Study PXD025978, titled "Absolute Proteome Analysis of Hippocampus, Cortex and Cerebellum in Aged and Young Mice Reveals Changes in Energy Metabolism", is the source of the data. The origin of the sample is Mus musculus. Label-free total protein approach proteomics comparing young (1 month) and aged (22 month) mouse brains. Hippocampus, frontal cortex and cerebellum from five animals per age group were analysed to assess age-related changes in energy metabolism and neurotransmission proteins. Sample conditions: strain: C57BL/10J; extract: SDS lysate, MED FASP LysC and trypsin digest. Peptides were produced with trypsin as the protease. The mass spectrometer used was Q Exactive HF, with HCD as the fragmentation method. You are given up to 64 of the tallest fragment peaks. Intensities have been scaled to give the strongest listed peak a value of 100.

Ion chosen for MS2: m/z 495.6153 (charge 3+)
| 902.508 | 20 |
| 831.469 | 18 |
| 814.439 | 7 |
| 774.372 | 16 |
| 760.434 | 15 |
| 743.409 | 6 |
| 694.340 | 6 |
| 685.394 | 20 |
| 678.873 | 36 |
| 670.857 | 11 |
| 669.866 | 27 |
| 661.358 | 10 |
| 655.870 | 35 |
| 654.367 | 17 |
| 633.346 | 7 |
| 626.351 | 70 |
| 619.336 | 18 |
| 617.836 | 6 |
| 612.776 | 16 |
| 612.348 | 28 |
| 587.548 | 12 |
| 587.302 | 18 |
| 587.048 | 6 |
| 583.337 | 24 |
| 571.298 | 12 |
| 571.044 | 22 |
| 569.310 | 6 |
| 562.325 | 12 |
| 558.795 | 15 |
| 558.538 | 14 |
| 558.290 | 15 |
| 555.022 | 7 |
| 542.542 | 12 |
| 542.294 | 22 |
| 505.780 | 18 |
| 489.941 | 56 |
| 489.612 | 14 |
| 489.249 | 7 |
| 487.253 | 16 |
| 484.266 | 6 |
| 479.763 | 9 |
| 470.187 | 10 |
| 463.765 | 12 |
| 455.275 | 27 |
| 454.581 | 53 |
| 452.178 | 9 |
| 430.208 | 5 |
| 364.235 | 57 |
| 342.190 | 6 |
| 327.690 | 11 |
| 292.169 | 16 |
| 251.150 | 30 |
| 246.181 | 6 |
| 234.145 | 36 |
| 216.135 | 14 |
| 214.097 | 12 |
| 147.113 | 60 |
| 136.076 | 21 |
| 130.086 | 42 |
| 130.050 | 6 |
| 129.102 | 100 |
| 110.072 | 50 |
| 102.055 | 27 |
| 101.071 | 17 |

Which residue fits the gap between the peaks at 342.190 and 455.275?
Here the gap is 113.085, a match for leucine or isoleucine (L/I) with its residue mass of 113.084.

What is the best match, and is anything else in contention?
NRALQAAERLQSK - high, 99%

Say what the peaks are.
[(129.102, "y1-H2O"), (626.351, "b11^2"), (147.113, "y1"), (489.941, "p-NH3^3"), (130.086, "y1-NH3"), (234.145, "y2"), (102.055, "imm. E"), (455.275, "b4"), (669.866, "b12^2"), (583.337, "b5"), (902.508, "y8"), (505.780, "b9^2"), (831.469, "y7"), (654.367, "b6"), (101.071, "imm. Q"), (292.169, "b5^2"), (760.434, "y6"), (216.135, "y2-H2O"), (489.612, "p-H2O^3"), (562.325, "b10^2"), (327.690, "b6^2"), (661.358, "b12-NH3^2"), (814.439, "y7-NH3"), (342.190, "b3"), (743.409, "y6-NH3"), (617.836, "b11-NH3^2")]

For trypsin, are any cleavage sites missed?
Yes; the enzyme missed 2, after R2 and R9.